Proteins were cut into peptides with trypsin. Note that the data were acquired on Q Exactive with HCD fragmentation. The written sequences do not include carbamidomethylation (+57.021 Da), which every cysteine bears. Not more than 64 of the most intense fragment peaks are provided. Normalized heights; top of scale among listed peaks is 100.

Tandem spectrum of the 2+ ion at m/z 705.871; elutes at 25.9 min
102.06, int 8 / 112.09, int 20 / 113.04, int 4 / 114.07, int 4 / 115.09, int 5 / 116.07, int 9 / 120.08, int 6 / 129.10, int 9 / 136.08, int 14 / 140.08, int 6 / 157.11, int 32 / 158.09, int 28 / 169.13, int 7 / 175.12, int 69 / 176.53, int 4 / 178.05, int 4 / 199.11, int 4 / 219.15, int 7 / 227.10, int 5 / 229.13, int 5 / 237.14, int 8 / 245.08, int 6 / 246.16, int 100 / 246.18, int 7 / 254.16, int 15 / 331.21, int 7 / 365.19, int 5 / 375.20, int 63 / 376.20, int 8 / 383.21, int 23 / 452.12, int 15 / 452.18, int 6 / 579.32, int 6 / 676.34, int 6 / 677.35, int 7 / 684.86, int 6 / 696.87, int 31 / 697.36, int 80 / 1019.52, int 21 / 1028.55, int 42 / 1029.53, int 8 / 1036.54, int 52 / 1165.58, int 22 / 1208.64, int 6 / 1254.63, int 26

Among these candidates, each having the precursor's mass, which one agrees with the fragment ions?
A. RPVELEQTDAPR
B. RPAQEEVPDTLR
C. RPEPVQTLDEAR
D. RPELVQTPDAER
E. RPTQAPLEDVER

RPEPVQTLDEAR (C). The b and y ions that match come to 3 for A, 3 for B, 10 for C, 7 for D and 3 for E.

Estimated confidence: near certain
Ions assigned:
Imm-E: 102.06
Imm-R-NH3: 112.09
y1-H2O: 157.11
y1-NH3: 158.09
y1: 175.12
int(PE-CO): 199.11
int(PE): 227.10
y2-NH3: 229.13
b2-NH3: 237.14
int(DE): 245.08
y2: 246.16
b2: 254.16
b3-H2O: 365.19
y3: 375.20
b3: 383.21
b5: 579.32
parent-H2O 2+: 696.87
parent-NH3 2+: 697.36
b9-NH3: 1019.52
y9: 1028.55
b9: 1036.54
b10: 1165.58
y11: 1254.63